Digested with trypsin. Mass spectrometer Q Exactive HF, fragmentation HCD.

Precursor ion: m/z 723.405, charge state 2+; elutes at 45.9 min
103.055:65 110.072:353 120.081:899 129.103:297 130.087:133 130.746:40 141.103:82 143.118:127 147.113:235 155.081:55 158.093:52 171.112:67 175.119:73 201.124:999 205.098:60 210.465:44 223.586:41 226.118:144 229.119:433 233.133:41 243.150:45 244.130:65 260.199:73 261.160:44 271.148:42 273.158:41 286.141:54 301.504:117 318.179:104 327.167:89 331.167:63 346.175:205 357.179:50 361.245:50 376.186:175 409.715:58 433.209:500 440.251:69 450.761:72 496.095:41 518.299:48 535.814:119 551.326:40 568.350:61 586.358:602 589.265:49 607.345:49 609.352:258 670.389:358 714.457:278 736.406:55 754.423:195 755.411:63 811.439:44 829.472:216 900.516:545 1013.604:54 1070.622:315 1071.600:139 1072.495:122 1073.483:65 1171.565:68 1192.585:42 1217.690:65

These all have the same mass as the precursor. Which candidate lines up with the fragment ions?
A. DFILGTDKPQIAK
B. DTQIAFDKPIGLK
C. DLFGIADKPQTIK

C, DLFGIADKPQTIK. The b and y ion matches total 6 for A, 3 for B and 16 for C.

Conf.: high, 99%
Peak labels: [(120.081, "imm(F)"), (129.103, "y1-H2O"), (130.087, "y1-NH3"), (143.118, "int(GI-CO)"), (147.113, "y1"), (171.112, "int(GI)"), (201.124, "a2"), (205.098, "int(FG)"), (226.118, "int(PQ)"), (229.119, "b2"), (244.130, "int(DK)"), (260.199, "y2"), (261.160, "int(LF)"), (318.179, "int(LFG)"), (327.167, "int(PQT)"), (357.179, "int(GIAD)"), (361.245, "y3"), (376.186, "b3"), (433.209, "b4"), (440.251, "int(PQTI)"), (450.761, "y8 2+"), (535.814, "y10 2+"), (568.350, "y5-H2O"), (586.358, "y5"), (609.352, "y11 2+"), (714.457, "y6"), (829.472, "y7"), (900.516, "y8"), (1013.604, "y9"), (1070.622, "y10"), (1217.690, "y11")]